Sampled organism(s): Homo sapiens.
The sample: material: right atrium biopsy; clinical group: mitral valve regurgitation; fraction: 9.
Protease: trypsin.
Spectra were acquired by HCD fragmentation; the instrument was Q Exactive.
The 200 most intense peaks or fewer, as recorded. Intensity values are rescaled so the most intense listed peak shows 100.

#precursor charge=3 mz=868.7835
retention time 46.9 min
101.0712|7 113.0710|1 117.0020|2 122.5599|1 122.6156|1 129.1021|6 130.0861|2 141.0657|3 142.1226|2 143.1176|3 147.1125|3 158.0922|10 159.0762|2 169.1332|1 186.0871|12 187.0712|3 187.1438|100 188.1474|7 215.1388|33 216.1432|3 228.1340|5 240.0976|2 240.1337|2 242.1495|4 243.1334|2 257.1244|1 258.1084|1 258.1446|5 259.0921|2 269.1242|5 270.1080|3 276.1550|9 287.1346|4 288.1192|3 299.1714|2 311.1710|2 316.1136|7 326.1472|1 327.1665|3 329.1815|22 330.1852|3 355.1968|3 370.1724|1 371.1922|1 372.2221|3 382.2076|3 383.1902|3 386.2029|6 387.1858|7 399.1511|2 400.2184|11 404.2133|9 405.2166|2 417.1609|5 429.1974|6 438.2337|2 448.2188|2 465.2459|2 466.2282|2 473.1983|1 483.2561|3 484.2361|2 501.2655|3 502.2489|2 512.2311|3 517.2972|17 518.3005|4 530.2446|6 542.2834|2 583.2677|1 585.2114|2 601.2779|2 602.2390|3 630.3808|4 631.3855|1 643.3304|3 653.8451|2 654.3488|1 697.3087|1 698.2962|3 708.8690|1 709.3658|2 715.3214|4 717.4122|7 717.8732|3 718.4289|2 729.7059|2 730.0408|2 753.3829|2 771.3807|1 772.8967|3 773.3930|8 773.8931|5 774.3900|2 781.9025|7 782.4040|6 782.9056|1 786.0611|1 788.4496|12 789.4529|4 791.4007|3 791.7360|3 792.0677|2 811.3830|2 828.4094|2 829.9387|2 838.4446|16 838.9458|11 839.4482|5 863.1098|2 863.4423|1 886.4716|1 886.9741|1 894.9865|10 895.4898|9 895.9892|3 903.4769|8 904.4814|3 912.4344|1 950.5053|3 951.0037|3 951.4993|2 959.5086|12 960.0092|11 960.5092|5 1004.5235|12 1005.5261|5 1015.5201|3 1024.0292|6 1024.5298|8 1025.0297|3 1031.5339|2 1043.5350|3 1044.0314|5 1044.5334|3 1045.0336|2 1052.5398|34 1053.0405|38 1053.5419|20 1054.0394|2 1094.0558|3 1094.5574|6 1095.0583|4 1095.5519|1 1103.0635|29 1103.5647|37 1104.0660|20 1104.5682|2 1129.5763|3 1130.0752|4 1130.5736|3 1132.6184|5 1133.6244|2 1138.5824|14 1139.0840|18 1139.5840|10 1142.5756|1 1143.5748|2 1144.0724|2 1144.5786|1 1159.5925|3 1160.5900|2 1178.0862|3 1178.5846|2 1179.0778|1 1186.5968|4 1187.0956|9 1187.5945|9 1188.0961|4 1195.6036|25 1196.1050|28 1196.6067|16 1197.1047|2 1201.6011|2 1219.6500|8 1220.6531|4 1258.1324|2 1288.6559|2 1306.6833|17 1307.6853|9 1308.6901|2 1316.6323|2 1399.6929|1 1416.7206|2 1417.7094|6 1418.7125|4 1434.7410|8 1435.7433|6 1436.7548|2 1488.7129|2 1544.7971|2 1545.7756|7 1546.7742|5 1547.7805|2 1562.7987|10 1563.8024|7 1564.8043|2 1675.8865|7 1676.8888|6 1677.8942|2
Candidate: TLNATGEEIIQQSSKTDASILQEK - high, 99%
Precursor error: -0.1 ppm | Intensity explained: 90% | Bonds covered: 22 of 23 | From protein: Dystrophin (DMD, P11532) | Position in protein: 2161-2184 | Neutral mass: 2603.329 Da
Peak annotations: 101.0712 imm(Q), 129.1021 y1-H2O, 130.0861 y1-NH3, 141.0657 internal-TG-H2O, 147.1125 y1, 158.0922 internal-NA-CO, 159.0762 internal-TG, 186.0871 internal-NA, 187.0712 internal-GE, 187.1438 a2, 188.1474 a2 isotope, 215.1388 b2, 216.1432 b2 isotope, 228.1340 internal-LN, 240.0976 internal-QE-H2O, 242.1495 internal-IQ, 243.1334 internal-EI, 257.1244 internal-QQ, 258.1084 internal-QE, 258.1446 y2-H2O, 259.0921 internal-EE, 269.1242 internal-NAT-H2O, 270.1080 internal-TGE-H2O, 276.1550 y2, 287.1346 internal-NAT, 288.1192 internal-TGE, 299.1714 internal-LNA, 311.1710 b3-H2O, 316.1136 internal-GEE, 329.1815 b3, 330.1852 b3 isotope, 371.1922 internal-LQE, 372.2221 a4, 382.2076 b4-H2O, 383.1902 b4-NH3, 386.2029 y3-H2O, 387.1858 y3-NH3, 400.2184 b4, 404.2133 y3, 405.2166 y3 isotope, 417.1609 internal-TGEE, 429.1974 internal-GEEI, 483.2561 b5-H2O, 484.2361 b5-NH3, 501.2655 b5, 517.2972 y4, 518.3005 y4 isotope, 630.3808 y5, 631.3855 y5 isotope, 653.8451 y12++, 654.3488 y12++ isotope, 708.8690 y13-H2O++, 709.3658 y13-NH3++, 717.4122 y6, 717.8732 y13++, 772.8967 y14-H2O++, 773.3930 y14-NH3++, 773.8931 y14-NH3++ isotope, 774.3900 y14-NH3++ 2nd isotope, 781.9025 y14++, 782.4040 y14++ isotope, 782.9056 y14++ 2nd isotope, 788.4496 y7, 789.4529 y7 isotope, 829.9387 y15-NH3++, 838.4446 y15++, 838.9458 y15++ isotope, 839.4482 y15++ 2nd isotope, 863.1098 precursor-NH3+++, 863.4423 precursor-NH3+++ isotope, 886.4716 y16-NH3++, 886.9741 y16-NH3++ isotope, 894.9865 y16++, 895.4898 y16++ isotope, 895.9892 y16++ 2nd isotope, 903.4769 y8, 904.4814 y8 isotope, 912.4344 b9-NH3, 950.5053 y17-H2O++, 951.0037 y17-H2O++ isotope, 951.4993 y17-H2O++ 2nd isotope, 959.5086 y17++, 960.0092 y17++ isotope, 960.5092 y17++ 2nd isotope, 1004.5235 y9, 1005.5261 y9 isotope, 1015.5201 y18-NH3++, 1024.0292 y18++, 1024.5298 y18++ isotope, 1025.0297 y18++ 2nd isotope, 1043.5350 y19-H2O++, 1044.0314 y19-NH3++, 1044.5334 y19-NH3++ isotope, 1045.0336 y19-NH3++ 2nd isotope, 1052.5398 y19++, 1053.0405 y19++ isotope, 1053.5419 y19++ 2nd isotope, 1054.0394 y19++ 3rd isotope, 1094.0558 y20-H2O++, 1094.5574 y20-NH3++, 1095.0583 y20-NH3++ isotope, 1095.5519 y20-NH3++ 2nd isotope, 1103.0635 y20++, 1103.5647 y20++ isotope, 1104.0660 y20++ 2nd isotope, 1104.5682 y20++ 3rd isotope, 1129.5763 y21-H2O++, 1130.0752 y21-NH3++, 1130.5736 y21-NH3++ isotope, 1132.6184 y10, 1133.6244 y10 isotope, 1138.5824 y21++, 1139.0840 y21++ isotope, 1139.5840 y21++ 2nd isotope, 1186.5968 y22-H2O++, 1187.0956 y22-NH3++, 1187.5945 y22-NH3++ isotope, 1188.0961 y22-NH3++ 2nd isotope, 1195.6036 y22++, 1196.1050 y22++ isotope, 1196.6067 y22++ 2nd isotope, 1197.1047 y22++ 3rd isotope, 1219.6500 y11, 1220.6531 y11 isotope, 1306.6833 y12, 1307.6853 y12 isotope, 1308.6901 y12 2nd isotope, 1416.7206 y13-H2O, 1417.7094 y13-NH3, 1418.7125 y13-NH3 isotope, 1434.7410 y13, 1435.7433 y13 isotope, 1436.7548 y13 2nd isotope, 1544.7971 y14-H2O, 1545.7756 y14-NH3, 1546.7742 y14-NH3 isotope, 1547.7805 y14-NH3 2nd isotope, 1562.7987 y14, 1563.8024 y14 isotope, 1564.8043 y14 2nd isotope, 1675.8865 y15, 1676.8888 y15 isotope, 1677.8942 y15 2nd isotope